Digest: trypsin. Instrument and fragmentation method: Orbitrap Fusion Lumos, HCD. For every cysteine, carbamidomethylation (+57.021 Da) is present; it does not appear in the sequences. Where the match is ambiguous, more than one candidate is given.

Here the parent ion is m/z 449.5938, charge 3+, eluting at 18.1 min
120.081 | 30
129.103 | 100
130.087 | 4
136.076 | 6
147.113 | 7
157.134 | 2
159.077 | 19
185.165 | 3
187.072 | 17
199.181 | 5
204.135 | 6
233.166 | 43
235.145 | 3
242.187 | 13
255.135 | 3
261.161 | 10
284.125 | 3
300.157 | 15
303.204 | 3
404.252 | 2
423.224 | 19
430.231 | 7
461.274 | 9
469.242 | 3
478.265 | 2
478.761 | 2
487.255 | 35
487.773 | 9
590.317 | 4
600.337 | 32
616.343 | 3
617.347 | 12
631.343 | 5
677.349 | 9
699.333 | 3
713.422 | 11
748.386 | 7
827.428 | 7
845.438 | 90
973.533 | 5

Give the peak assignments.
y1 +K (147.113) | y3 +GV (303.204) | y4 +T (404.252) | y5 +G (461.274) | y6 +E (590.317) | y7 +S (677.349) | y8 +A (748.386) | y9 +P (845.438) | y9^2 (423.224) | y10 +K (973.533) | y12^2 +FL (617.347) | b2 +IF (261.161) | y1-H2O (129.103) | y1-NH3 (130.087) | y9-H2O (827.428) | y10-H2O^2 (478.265) | y10-NH3^2 (478.761) | a2 (233.166) | int(AS) (159.077) | int(EG) (187.072) | int(LK) (242.187) | imm F (120.081)

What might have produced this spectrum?
IFLKPASEGTGVK
Certainty: confident

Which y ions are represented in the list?
y1, y3, y4, y5, y6, y7, y8, y9, y10 and y12.

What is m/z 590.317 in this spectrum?
For m/z 590.317, the assignment is y6: the last 6 residues (EGTGVK), charge 1+.

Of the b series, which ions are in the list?
b2.